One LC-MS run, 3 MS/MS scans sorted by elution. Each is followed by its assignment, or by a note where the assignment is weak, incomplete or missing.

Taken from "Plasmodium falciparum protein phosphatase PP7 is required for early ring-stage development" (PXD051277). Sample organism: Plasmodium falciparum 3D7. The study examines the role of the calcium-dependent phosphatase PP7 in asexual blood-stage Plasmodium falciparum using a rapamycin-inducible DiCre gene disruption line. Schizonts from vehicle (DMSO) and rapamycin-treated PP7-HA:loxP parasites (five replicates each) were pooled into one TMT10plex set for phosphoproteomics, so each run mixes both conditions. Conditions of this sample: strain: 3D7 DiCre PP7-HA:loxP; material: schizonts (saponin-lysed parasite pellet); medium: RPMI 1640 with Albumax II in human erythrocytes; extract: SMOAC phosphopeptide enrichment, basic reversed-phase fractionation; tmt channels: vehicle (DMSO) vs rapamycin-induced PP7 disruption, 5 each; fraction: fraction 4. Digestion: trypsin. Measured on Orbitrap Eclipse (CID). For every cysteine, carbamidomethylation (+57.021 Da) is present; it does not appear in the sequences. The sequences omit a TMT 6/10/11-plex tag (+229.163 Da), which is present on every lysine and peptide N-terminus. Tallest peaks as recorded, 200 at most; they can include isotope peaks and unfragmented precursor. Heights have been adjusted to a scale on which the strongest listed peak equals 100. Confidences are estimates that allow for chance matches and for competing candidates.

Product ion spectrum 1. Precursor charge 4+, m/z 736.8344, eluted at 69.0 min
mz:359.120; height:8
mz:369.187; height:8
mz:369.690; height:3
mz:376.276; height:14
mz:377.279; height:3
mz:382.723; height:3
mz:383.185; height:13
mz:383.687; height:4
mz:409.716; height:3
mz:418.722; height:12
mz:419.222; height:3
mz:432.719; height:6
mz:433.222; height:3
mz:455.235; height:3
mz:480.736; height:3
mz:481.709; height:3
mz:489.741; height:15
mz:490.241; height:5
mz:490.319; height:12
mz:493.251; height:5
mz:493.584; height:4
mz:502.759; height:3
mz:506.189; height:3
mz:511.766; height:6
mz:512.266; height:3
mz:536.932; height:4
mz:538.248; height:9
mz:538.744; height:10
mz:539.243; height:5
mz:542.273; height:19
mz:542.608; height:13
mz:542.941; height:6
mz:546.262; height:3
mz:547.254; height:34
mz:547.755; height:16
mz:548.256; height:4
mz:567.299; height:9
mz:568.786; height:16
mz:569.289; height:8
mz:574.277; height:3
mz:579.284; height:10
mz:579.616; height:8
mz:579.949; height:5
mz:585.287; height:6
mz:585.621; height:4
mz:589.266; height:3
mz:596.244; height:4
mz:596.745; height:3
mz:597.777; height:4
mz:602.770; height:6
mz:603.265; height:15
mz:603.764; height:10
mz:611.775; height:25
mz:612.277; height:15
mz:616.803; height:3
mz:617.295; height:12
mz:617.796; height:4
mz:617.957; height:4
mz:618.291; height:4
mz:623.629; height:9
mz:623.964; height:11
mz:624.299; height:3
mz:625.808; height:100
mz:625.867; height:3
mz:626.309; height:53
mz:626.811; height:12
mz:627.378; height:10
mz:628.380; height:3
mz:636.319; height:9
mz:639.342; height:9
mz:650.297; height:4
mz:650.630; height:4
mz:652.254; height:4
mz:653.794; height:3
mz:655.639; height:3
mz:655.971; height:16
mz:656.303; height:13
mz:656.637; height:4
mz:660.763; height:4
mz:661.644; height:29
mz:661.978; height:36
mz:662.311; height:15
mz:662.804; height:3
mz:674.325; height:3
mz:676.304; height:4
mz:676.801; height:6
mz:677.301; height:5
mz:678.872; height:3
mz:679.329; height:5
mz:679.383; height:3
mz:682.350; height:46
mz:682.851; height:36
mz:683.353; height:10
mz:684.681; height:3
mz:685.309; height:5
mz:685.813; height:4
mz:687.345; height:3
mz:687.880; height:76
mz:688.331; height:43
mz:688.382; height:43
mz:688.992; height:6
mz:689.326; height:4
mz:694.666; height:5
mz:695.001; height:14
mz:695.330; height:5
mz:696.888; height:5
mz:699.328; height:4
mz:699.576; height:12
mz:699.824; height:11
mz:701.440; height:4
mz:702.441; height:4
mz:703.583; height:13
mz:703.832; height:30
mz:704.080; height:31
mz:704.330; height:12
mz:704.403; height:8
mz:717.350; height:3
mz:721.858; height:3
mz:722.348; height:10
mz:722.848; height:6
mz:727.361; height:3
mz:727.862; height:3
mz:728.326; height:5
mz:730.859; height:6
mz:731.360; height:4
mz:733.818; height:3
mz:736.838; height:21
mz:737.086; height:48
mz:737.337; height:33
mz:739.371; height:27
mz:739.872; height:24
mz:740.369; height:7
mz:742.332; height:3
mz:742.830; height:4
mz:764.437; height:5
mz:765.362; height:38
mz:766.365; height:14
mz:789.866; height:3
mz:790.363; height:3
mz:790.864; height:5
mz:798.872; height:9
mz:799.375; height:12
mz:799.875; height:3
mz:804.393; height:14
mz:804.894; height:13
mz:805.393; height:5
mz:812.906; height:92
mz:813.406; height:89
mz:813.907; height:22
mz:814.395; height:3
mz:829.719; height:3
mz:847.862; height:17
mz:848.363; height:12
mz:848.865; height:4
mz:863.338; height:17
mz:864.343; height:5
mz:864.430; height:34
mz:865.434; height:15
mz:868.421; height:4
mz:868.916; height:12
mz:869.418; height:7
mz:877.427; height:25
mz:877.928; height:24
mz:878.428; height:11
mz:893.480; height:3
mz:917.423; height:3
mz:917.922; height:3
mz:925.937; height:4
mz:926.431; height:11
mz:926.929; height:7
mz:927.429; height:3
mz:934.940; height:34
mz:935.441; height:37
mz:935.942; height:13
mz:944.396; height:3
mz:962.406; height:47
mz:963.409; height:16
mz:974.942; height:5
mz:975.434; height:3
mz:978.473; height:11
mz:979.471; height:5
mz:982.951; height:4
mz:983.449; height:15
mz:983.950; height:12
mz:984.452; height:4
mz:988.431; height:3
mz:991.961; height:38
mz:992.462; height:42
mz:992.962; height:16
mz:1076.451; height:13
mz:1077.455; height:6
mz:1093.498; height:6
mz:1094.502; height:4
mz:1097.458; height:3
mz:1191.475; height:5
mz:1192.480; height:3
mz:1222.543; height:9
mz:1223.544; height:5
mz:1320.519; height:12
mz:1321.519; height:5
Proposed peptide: SSYS[+79.9663]EVNDEFNINNEEHHNK
Assignment confidence: 85%
Not ruled out: S[+79.9663]SYSEVNDEFNINNEEHHNK 10%
Localization is not certain.
PTMs: phosphorylation on S4 | Molecular formula: C116[13C]8H185N32[15N]2O47P | Mass error: +0.2 ppm
What each peak is (best match): 359.12 NDE internal | 376.28 y1 | 377.28 y1 13C | 382.72 y4^2 | 455.24 y9^3 | 490.32 y2 | 493.25 y10^3 | 493.58 y10^3 13C | 502.76 y6-H2O^2 | 506.19 NDEF internal | 511.77 y6^2 | 512.27 y6^2 13C | 542.27 y11^3 | 542.61 y11^3 13C | 542.94 y11^3 13C2 | 567.30 b3 | 568.79 y7^2 | 569.29 y7^2 13C | 585.29 y12^3 | 585.62 y12^3 13C | 616.80 y8-H2O^2 | 617.30 y8-NH3^2 | 617.80 y8-NH3^2 13C | 623.63 y13^3 | 623.96 y13^3 13C | 624.30 y13^3 13C2 | 625.81 y8^2 | 626.31 y8^2 13C | 626.81 y8^2 13C2 | 627.38 y3 | 628.38 y3 13C | 636.32 b4-H3PO4 | 661.64 y14^3 | 661.98 y14^3 13C | 662.31 y14^3 13C2 | 682.35 y9^2 | 682.85 y9^2 13C | 683.35 y9^2 13C2 | 694.67 y15^3 | 730.86 y10-NH3^2 | 731.36 y10-NH3^2 13C | 736.84 precursor^4 | 737.09 precursor^4 13C | 737.34 precursor^4 13C2 | 739.37 y10^2 | 739.87 y10^2 13C | 740.37 y10^2 13C2 | 764.44 y4 | 765.36 b5-H3PO4 | 766.37 b5-H3PO4 13C | 804.39 y11-NH3^2 | 804.89 y11-NH3^2 13C | 805.39 y11-NH3^2 13C2 | 812.91 y11^2 | 813.41 y11^2 13C | 813.91 y11^2 13C2 | 863.34 b5 | 864.34 b5 13C | 864.43 b6-H3PO4 | 865.43 b6-H3PO4 13C | 868.42 y12-H2O^2 | 868.92 y12-NH3^2 | 869.42 y12-NH3^2 13C | 877.43 y12^2 | 877.93 y12^2 13C | 878.43 y12^2 13C2 | 893.48 y5 | 925.94 y13-H2O^2 | 926.43 y13-NH3^2 | 926.93 y13-NH3^2 13C | 927.43 y13-NH3^2 13C2 | 934.94 y13^2 | 935.44 y13^2 13C | 935.94 y13^2 13C2 | 944.40 b6-H2O | 962.41 b6 | 963.41 b6 13C | 978.47 b7-H3PO4 | 979.47 b7-H3PO4 13C | 982.95 y14-H2O^2 | 983.45 y14-NH3^2 | 983.95 y14-NH3^2 13C | 984.45 y14-NH3^2 13C2 | 991.96 y14^2 | 992.46 y14^2 13C | 992.96 y14^2 13C2 | 1076.45 b7 | 1077.46 b7 13C | 1093.50 b8-H3PO4 | 1094.50 b8-H3PO4 13C | 1191.48 b8 | 1192.48 b8 13C | 1222.54 b9-H3PO4 | 1223.54 b9-H3PO4 13C | 1320.52 b9 | 1321.52 b9 13C

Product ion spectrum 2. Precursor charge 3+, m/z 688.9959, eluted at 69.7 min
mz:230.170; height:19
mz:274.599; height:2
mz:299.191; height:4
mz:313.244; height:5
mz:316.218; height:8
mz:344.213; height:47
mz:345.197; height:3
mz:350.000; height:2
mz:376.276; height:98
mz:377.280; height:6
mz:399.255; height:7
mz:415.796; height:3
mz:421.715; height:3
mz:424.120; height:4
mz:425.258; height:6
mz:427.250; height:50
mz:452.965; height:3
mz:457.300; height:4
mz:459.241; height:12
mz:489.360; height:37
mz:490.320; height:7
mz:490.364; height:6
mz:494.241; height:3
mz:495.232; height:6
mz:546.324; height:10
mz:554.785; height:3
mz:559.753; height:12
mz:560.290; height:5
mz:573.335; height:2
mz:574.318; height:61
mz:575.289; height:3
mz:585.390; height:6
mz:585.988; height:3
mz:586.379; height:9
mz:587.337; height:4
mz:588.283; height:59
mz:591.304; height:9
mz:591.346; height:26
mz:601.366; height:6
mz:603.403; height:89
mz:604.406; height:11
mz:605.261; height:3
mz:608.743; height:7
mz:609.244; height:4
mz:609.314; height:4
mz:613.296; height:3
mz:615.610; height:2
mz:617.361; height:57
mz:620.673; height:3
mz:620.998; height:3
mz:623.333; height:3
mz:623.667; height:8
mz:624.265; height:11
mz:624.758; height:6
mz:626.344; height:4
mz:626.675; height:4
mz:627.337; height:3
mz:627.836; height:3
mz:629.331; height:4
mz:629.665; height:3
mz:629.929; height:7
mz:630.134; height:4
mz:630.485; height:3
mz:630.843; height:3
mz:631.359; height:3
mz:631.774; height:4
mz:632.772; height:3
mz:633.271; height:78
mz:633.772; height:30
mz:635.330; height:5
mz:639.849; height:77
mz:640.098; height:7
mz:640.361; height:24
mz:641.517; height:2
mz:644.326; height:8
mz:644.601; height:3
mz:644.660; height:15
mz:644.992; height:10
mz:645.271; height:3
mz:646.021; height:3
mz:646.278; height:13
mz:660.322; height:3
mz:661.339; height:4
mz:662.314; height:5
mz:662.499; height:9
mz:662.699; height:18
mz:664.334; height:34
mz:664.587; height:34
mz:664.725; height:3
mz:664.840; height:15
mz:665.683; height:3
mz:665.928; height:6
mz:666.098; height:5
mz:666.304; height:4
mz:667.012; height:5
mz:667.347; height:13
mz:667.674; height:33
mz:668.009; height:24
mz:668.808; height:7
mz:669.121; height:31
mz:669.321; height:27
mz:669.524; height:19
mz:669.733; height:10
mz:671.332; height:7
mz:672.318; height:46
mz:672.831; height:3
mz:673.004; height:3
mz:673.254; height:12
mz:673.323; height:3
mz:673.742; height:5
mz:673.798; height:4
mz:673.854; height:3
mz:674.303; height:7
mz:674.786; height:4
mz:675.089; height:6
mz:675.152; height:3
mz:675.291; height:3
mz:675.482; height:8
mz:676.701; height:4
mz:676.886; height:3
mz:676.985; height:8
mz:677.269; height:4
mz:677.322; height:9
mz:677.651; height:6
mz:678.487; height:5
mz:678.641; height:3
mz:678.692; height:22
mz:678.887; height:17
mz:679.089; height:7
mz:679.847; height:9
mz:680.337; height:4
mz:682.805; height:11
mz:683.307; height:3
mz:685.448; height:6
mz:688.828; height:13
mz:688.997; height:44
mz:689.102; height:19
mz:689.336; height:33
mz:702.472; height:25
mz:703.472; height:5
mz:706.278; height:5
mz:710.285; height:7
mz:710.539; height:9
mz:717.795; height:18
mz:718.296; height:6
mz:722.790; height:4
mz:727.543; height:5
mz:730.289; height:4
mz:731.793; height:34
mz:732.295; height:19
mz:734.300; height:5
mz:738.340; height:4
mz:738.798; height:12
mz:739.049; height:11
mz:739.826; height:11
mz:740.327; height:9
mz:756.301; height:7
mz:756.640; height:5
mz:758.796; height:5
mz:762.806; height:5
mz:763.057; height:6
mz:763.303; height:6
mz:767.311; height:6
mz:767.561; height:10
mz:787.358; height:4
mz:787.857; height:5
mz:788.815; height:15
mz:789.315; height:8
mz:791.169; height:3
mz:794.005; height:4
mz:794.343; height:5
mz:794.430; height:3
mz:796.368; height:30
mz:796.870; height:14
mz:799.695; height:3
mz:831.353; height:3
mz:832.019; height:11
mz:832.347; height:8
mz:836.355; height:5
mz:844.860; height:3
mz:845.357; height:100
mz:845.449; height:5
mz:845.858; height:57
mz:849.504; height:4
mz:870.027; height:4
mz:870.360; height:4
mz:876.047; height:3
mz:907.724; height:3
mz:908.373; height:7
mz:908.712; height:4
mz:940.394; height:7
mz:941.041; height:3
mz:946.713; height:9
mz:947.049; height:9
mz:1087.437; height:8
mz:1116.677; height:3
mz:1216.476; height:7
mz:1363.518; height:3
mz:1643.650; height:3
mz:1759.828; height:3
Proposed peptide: NIS[+79.9663]NSDM[+15.9949]EM[+15.9949]VNLK
Assignment confidence: 75%
Not ruled out: NISNS[+79.9663]DM[+15.9949]EM[+15.9949]VNLK 20%
Localization is not certain.
What each peak is (best match): 230.17 whole tag | 316.22 a1 | 344.21 b1 | 376.28 y1 | 377.28 y1 13C | 424.12 M[+15.9949]EM[+15.9949] internal | 425.26 y5^2 | 457.30 b2 | 489.36 y2 | 490.36 y2 13C | 554.79 y7-NH3^2 | 585.39 y3-H2O | 586.38 y3-NH3 | 603.40 y3 | 604.41 y3 13C | 640.36 b4-H3PO4 | 685.45 y4-NH3 | 689.00 precursor^3 | 689.34 precursor^3 13C | 702.47 y4 | 703.47 y4 13C | 738.34 b4 | 849.50 y5 | 940.39 b6 | 1087.44 b7 | 1216.48 b8 | 1363.52 b9

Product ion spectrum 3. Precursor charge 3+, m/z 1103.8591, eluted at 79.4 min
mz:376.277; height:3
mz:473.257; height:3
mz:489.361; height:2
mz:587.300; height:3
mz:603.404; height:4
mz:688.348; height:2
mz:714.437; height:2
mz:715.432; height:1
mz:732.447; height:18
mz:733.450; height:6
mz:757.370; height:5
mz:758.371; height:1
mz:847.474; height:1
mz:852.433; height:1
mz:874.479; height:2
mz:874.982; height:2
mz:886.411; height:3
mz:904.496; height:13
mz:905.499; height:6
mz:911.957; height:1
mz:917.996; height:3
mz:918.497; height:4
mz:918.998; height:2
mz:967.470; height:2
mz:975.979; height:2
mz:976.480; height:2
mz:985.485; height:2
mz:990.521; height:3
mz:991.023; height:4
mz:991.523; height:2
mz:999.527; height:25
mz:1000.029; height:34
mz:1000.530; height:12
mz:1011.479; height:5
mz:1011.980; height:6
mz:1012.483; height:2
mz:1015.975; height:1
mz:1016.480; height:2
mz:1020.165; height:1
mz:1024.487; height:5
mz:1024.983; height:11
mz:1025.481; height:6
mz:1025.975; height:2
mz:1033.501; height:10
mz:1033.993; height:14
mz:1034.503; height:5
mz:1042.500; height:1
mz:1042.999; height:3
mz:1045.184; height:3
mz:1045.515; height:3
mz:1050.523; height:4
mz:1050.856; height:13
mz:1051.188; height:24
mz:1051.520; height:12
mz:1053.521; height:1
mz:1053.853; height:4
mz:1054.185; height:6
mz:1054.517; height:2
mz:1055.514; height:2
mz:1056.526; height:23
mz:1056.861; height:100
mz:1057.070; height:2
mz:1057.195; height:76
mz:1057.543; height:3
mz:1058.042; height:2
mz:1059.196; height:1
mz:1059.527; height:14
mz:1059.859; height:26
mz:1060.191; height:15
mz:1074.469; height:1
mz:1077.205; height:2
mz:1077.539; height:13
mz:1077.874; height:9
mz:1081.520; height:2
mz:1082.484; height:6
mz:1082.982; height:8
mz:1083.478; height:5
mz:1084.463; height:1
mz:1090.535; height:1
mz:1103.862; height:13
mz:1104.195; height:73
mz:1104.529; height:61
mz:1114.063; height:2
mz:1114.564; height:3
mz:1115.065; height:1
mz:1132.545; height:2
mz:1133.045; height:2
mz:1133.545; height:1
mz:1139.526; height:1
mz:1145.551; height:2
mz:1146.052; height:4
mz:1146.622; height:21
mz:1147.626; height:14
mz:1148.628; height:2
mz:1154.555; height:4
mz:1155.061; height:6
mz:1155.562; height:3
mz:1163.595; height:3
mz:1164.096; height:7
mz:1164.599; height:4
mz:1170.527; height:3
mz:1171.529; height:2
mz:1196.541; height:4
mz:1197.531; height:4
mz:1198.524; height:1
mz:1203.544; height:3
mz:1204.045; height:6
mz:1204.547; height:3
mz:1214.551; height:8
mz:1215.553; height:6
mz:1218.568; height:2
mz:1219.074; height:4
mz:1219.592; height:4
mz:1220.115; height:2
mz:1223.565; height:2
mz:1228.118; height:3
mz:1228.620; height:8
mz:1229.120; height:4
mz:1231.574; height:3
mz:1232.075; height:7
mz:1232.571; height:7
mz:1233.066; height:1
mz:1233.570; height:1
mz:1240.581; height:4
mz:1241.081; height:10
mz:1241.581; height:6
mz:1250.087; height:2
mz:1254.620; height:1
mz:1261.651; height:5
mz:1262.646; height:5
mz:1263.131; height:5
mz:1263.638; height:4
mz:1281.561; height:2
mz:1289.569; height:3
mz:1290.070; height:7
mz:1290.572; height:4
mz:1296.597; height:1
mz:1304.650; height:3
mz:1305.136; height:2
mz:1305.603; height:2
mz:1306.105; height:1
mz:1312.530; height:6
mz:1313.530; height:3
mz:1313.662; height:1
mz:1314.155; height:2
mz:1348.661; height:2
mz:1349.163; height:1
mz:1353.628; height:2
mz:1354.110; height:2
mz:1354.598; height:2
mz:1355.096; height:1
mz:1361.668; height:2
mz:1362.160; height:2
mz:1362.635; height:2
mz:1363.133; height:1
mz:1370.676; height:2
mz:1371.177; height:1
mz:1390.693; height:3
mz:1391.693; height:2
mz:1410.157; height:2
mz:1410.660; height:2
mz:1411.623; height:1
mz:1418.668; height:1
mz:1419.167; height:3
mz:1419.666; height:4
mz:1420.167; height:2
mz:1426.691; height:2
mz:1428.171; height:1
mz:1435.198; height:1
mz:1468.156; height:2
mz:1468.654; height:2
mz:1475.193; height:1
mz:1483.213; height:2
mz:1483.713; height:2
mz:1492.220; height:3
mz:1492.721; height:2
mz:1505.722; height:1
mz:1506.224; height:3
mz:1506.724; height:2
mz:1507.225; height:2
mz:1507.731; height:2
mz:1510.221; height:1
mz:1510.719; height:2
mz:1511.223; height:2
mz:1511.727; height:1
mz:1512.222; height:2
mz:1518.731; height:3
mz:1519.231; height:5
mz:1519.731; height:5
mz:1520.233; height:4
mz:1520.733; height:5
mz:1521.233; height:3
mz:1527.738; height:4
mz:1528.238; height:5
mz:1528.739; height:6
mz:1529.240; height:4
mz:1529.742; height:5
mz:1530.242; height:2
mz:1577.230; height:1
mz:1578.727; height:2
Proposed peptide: NENTS[+79.9663]EVNDYSKEDIEGDENLK
Assignment confidence: 98%
PTMs: phosphorylation on S5 | Molecular formula: C127[13C]12H221N31[15N]3O56P | Mass error: +0.4 ppm
What each peak is: 376.28 y1 | 473.26 b2 | 489.36 y2 | 587.30 b3 | 603.40 y3 | 688.35 b4 | 714.44 y4-H2O | 732.45 y4 | 733.45 y4 13C | 757.37 b5-H3PO4 | 758.37 b5-H3PO4 13C | 847.47 y5 | 874.48 y11^2 | 874.98 y11^2 13C | 886.41 b6-H3PO4 | 904.50 y6 | 905.50 y6 13C | 918.00 y12^2 | 918.50 y12^2 13C | 919.00 y12^2 13C2 | 975.98 b13-H3PO4^2 | 976.48 b13-H3PO4^2 13C | 985.49 b7-H3PO4 | 990.52 y13-H2O^2 | 991.02 y13-H2O^2 13C | 991.52 y13-H2O^2 13C2 | 999.53 y13^2 | 1000.03 y13^2 13C | 1000.53 y13^2 13C2 | 1033.50 b14-H3PO4^2 | 1082.48 b14^2 | 1082.98 b14^2 13C | 1083.48 b14^2 13C2 | 1103.86 precursor^3 | 1114.06 y15^2 | 1114.56 y15^2 13C | 1115.07 y15^2 13C2 | 1146.62 y8 | 1147.63 y8 13C | 1148.63 y8 13C2 | 1154.56 b16-H3PO4^2 | 1155.06 b16-H3PO4^2 13C | 1155.56 b16-H3PO4^2 13C2 | 1163.60 y16^2 | 1164.10 y16^2 13C | 1164.60 y16^2 13C2 | 1203.54 b16^2 | 1204.05 b16^2 13C | 1204.55 b16^2 13C2 | 1214.55 b9-H3PO4 | 1215.55 b9-H3PO4 13C | 1228.12 y17^2 | 1228.62 y17^2 13C | 1229.12 y17^2 13C2 | 1240.58 b18-H3PO4^2 | 1241.08 b18-H3PO4^2 13C | 1241.58 b18-H3PO4^2 13C2 | 1261.65 y9 | 1262.65 y9 13C | 1289.57 b18^2 | 1290.07 b18^2 13C | 1290.57 b18^2 13C2 | 1312.53 b9 | 1313.53 b9 13C | 1353.63 y19-NH3^2 | 1390.69 y10 | 1391.69 y10 13C | 1410.16 y20-H2O^2 | 1410.66 y20-H2O^2 13C | 1418.67 b21-H3PO4^2 | 1419.17 y20^2 | 1419.67 y20^2 13C | 1420.17 y20^2 13C2